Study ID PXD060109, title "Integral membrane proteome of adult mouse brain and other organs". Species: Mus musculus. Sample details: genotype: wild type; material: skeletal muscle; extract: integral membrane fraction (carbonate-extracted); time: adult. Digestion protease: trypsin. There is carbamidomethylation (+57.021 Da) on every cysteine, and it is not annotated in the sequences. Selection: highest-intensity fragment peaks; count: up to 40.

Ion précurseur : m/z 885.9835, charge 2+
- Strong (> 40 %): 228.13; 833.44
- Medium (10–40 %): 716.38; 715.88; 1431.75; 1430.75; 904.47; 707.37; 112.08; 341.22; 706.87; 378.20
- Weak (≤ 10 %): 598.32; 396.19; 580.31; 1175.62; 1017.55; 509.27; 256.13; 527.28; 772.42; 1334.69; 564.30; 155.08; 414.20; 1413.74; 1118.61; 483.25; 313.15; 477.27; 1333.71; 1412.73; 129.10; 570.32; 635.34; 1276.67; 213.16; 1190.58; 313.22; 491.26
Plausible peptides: {"AK[+27.9949]IPGTGTLAPTASVSGSK": "75%", "[+27.9949]-AKIPGTGTLAPTASVSGSK": "15%"}
Protein match: Reticulon-2 (Rtn2, O70622); Location: 449-467; Species: Mus musculus
Annotation (top candidate):
129.10  y(1)-H2O
155.08  int PG
228.13  b(2)
256.13  int PGT
313.15  int PGTG
313.22  a(3)
341.22  b(3)
378.20  y(4)
414.20  int PGTGT
477.27  y(5)
527.28  int PGTGTL
564.30  y(6)
635.34  y(7)
706.87  y(16)-H2O^2
707.37  y(16)-H2O^2 M+1
715.88  y(16)^2
716.38  y(16)^2 M+1
772.42  y(17)^2
833.44  y(9)
904.47  y(10)
1017.55  y(11)
1118.61  y(12)
1175.62  y(13)
1276.67  y(14)
1412.73  y(16)-H2O
1413.74  y(16)-H2O M+1
1430.75  y(16)
1431.75  y(16) M+1